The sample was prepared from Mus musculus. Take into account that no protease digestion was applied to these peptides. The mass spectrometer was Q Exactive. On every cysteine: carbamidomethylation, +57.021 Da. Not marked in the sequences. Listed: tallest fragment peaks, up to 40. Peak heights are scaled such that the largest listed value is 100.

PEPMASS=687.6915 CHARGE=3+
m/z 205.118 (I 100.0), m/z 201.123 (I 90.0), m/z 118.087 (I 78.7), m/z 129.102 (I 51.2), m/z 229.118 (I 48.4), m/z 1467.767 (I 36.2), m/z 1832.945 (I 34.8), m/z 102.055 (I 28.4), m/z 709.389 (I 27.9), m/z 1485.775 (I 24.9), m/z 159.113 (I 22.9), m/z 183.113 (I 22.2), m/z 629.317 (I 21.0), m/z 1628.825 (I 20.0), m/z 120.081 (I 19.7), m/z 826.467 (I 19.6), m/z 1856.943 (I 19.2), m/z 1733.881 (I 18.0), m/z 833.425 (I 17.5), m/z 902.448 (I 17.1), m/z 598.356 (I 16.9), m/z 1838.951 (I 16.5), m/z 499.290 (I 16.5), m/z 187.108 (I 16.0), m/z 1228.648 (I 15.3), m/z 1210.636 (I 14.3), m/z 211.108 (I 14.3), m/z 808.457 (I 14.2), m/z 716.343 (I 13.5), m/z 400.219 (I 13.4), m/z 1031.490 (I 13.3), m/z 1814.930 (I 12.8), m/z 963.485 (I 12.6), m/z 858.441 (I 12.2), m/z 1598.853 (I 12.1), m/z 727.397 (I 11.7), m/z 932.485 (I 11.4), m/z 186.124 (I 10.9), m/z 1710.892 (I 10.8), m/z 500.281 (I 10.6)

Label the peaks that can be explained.
y2 205.118 | a2 201.123 | y1 118.087 | b2 229.118 | b14-H2O 1467.767 | y17 1832.945 | a1 102.055 | b7-H2O 709.389 | b14 1485.775 | b8 826.467 | b17 1856.943 | y16 1733.881 | y7 833.425 | b17-H2O 1838.951 | y2-H2O 187.108 | b12 1228.648 | b12-H2O 1210.636 | b2-H2O 211.108 | b8-H2O 808.457 | internal VDGK 400.219 | y17-H2O 1814.930 | b18-H2O++ 963.485 | y16-H2O++ 858.441 | b15 1598.853 | b7 727.397 | y8 932.485 | internal GK 186.124 | b16-NH3 1710.892

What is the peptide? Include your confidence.
#1 EVVDGKVVSSEVKEIEESV | very high

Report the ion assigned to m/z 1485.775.
m/z 1485.775 = b14; the first 14 residues (EVVDGKVVSSEVKE), charge 1+.